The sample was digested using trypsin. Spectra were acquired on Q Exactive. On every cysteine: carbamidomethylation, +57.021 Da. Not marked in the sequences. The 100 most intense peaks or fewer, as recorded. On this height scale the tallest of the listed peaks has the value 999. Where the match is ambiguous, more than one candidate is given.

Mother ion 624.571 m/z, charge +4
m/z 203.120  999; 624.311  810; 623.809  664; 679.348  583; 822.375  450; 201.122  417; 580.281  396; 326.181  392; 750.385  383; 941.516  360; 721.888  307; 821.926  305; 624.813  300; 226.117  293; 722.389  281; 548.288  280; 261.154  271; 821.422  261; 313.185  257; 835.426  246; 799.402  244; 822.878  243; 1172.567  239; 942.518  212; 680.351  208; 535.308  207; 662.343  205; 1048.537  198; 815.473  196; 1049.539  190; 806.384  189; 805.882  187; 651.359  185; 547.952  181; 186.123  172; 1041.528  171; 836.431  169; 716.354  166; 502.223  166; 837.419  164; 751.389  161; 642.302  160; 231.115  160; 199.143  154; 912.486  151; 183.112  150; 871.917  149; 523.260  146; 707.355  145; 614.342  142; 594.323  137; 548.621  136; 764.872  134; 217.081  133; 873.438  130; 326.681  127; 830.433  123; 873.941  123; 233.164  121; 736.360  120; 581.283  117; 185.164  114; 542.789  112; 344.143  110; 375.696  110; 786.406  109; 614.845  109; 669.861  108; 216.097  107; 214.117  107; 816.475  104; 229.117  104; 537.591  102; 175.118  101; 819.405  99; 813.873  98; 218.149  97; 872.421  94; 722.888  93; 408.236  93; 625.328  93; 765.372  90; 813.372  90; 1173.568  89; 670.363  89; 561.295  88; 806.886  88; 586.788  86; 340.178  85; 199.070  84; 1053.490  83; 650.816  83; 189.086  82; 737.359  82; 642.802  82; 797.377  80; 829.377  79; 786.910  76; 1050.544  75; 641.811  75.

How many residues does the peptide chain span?
The peptide is 24 residues long.

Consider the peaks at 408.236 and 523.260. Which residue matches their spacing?
It works out to 115.024, which fits aspartate (D) (residue mass 115.027).

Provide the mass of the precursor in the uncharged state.
Mass (neutral) 2494.255 Da, computed as (m/z − 1.00728) × 4.

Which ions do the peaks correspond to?
261.154: y2, 594.323: y5, 941.516: y8, 535.308: y9++, 614.342: y11++, 721.888: y13++, 786.406: y14++, 873.438: y16++, 408.236: b4, 523.260: b5, 580.281: b6, 679.348: b7, 340.178: b7++, 750.385: b8, 375.696: b8++, 837.419: b9, 1053.490: b11, 669.861: y12-NH3++, 819.405: b9-H2O, 722.389: a8, 581.283: b6 isotope, 614.845: y11++ isotope, 670.363: y12-NH3++ isotope, 680.351: b7 isotope, 751.389: b8 isotope, 786.910: y14++ isotope, 873.941: y16++ isotope, 942.518: y8 isotope

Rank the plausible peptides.
GPRPDGVASSESQTGKPHLSFVNK (0.99)
Probable co-eluting peptide: MVDDLQMELHTTNQAK, charge 3, m/z 625.30; its peaks: 218.149: y2, 231.115: b2, 561.295: y5, 662.343: y6, 799.402: y7, 912.486: y8, 1041.528: y9, 1172.567: y10